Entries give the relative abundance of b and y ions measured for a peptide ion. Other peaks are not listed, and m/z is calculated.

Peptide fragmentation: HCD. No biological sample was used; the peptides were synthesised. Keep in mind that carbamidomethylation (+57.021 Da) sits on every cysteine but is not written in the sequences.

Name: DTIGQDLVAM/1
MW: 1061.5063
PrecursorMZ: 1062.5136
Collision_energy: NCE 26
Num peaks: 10
221.095 36 y2
330.166 103 b3
387.187 113 b4
515.246 207 b5
630.273 503 b6
733.355 69 y7
743.357 999 b7
842.425 917 b8
846.439 78 y8
913.463 547 b9

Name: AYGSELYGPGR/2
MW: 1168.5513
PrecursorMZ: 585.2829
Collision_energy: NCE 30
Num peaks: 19
175.119 21 y1
232.140 8 y2
235.108 215 b2
275.143 3 y5^2
292.129 85 b3
329.193 87 y3
331.685 3 y6^2
379.161 26 b4
386.215 402 y4
508.204 23 b5
549.278 466 y5
549.764 26 y10^2
621.288 22 b6
662.362 279 y6
784.351 4 b7
791.405 185 y7
878.437 166 y8
935.458 999 y9
1098.521 19 y10

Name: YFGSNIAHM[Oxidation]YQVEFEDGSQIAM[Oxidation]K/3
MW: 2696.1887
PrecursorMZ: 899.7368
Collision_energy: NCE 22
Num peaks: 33
147.113 143 y1
294.148 141 y2
311.139 72 b2
365.185 323 y3
478.269 112 y4
571.263 156 y10^2
606.328 50 y5
664.790 432 b11^2
682.320 50 b6
693.360 133 y6
714.324 411 b12^2
750.381 285 y7
778.846 999 b13^2
852.380 480 b14^2
865.408 507 y8
890.416 535 b8
916.901 519 b15^2
974.415 288 b16^2
994.451 459 y9
1002.925 166 b17^2
1046.441 79 b18^2
1110.471 171 b19^2
1141.519 554 y10
1167.013 338 b20^2
1194.036 581 y21^2
1200.514 71 b10
1202.531 75 b21^2
1270.562 303 y11
1276.049 207 b22^2
1328.573 65 b11
1369.630 173 y12
1427.641 125 b12
1556.684 142 b13

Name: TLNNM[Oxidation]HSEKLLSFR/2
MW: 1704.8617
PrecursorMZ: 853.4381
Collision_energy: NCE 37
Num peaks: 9
175.119 638 y1
215.139 331 b2
409.219 313 y3
522.303 267 y4
635.388 230 y5
763.482 200 y6
892.525 285 y7
979.557 999 y8
1116.616 448 y9

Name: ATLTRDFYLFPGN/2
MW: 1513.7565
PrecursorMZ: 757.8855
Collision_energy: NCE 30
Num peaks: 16
133.061 59 y1
173.092 19 b2
190.082 97 y2
286.176 4 b3
287.135 999 y3
387.224 4 b4
434.203 140 y4
484.745 9 b8^2
543.325 15 b5
658.352 31 b6
805.420 31 b7
968.484 113 b8
1081.568 277 b9
1128.547 5 y9
1228.636 557 b10
1382.710 8 b12

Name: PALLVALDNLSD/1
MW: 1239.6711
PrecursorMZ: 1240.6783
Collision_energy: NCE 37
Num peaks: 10
169.097 565 b2
221.077 3 y2
282.181 999 b3
334.161 2 y3
395.265 402 b4
494.334 98 b5
565.371 76 b6
678.455 4 b7
793.482 8 b8
907.525 2 b9

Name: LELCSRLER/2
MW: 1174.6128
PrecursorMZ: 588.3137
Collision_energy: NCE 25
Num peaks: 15
175.119 487 y1
243.134 233 b2
304.162 24 y2
330.693 22 y5^2
356.218 32 b3
410.708 29 y6^2
417.246 44 y3
467.250 999 y7^2
516.249 17 b4
531.772 52 y8^2
660.379 20 y5
759.382 54 b6
872.466 25 b7
933.493 18 y7
1001.508 371 b8

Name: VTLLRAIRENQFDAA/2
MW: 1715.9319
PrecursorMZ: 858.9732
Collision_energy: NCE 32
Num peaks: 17
161.092 33 y2
201.123 65 b2
314.207 31 b3
427.292 12 b4
462.311 26 b8^2
526.832 38 b9^2
583.393 57 b5
583.854 48 b10^2
647.883 20 b11^2
721.417 39 b12^2
758.915 15 y13^2
767.514 56 b7
778.931 999 b13^2
814.449 67 b14^2
950.433 27 y8
1063.517 22 y9
1134.554 54 y10

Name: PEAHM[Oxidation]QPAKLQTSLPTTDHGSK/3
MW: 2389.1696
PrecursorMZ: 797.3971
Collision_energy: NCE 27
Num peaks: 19
227.103 83 b2
298.140 77 b3
421.704 126 y8^2
428.225 217 y4
503.742 128 b9^2
560.284 94 b10^2
582.234 86 b5
624.314 180 b11^2
674.838 108 b12^2
710.293 192 b6
718.354 149 b13^2
774.896 269 b14^2
840.949 156 y16^2
842.400 999 y8
878.383 108 b8
981.983 145 b18^2
1006.477 132 b9
1042.516 166 y10
1143.564 260 y11